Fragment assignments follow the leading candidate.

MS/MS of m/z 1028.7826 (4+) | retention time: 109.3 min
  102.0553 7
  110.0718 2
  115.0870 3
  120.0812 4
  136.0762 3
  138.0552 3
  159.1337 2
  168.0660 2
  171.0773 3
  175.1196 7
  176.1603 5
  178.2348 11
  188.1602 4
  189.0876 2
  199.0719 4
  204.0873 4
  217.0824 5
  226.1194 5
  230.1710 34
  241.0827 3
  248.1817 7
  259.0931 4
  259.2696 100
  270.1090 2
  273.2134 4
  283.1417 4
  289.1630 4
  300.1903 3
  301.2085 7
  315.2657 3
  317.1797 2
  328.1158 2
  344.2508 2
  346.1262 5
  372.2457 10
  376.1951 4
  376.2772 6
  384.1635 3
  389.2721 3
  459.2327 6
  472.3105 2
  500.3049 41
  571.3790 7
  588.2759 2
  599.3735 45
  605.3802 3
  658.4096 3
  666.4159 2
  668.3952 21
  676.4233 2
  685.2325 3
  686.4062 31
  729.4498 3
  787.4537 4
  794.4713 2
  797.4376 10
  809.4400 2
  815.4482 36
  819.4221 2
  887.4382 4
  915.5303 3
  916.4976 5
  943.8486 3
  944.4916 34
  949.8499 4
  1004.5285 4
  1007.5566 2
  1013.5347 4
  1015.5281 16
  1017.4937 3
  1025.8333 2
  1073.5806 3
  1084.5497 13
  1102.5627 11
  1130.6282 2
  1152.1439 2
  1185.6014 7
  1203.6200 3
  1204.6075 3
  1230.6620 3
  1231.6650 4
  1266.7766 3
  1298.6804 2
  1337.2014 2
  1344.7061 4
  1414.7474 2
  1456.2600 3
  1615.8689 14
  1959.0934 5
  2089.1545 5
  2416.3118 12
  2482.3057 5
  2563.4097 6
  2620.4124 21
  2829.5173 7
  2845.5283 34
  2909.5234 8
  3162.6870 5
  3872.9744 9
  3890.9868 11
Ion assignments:
599.37  b(4)
500.30  b(3)
815.45  b(6)
944.49  b(7)
2845.53  y(20)-CH4SO
230.17  whole tag
686.41  b(5)
2620.41  y(18)-CH4SO
668.40  b(5)-H2O
1015.53  b(8)
1615.87  y(11)-CH4SO
1084.55  b(9)-H2O
1102.56  b(9)
797.44  b(6)-H2O
372.25  b(2)
2909.52  y(20)
175.12  y(1)
102.06  Imm-E
301.21  b(1)
571.38  a(4)
1185.60  b(10)-H2O
459.23  y(4)-CH4SO
2563.41  y(17)-CH4SO
226.12  int PQ
346.13  int SEE
916.50  a(7)
217.08  int SE
199.07  int SE-H2O
887.44  y(7)-CH4SO
787.45  a(6)
1231.67  y(16)-H2O++
273.21  a(1)
283.14  int PQG
259.09  int EE
376.20  y(3)
120.08  Imm-F
289.16  y(2)
171.08  int ST-H2O
658.41  a(5)
241.08  int EE-H2O
1203.62  b(10)
472.31  a(3)
328.12  int SEE-H2O
588.28  y(5)-CH4SO
344.25  a(2)
189.09  int ST
Candidate sequences:
1. (+229.16)-AAQVSEEASTPQGFNTLK(+229.16)DK(+229.16)LEEWIEM(+15.99)SNR 0.90
Chemical formula: C170[13C]12H290N43[15N]3O59S
Error: -3.1 ppm
Cleavages seen: 13 of 29
Organism: Bacillus subtilis
Neutral mass: 4111.101 Da
Residues whose order the peaks leave open: P11-M27

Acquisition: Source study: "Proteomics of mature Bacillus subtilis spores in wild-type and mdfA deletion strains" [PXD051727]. Biological source: Bacillus subtilis PY79. Sample conditions: strain: PY79; material: mature spores; extract: high pH reversed-phase peptide fraction; fraction: 6. Enzyme: trypsin. MS/MS acquired on Orbitrap Fusion.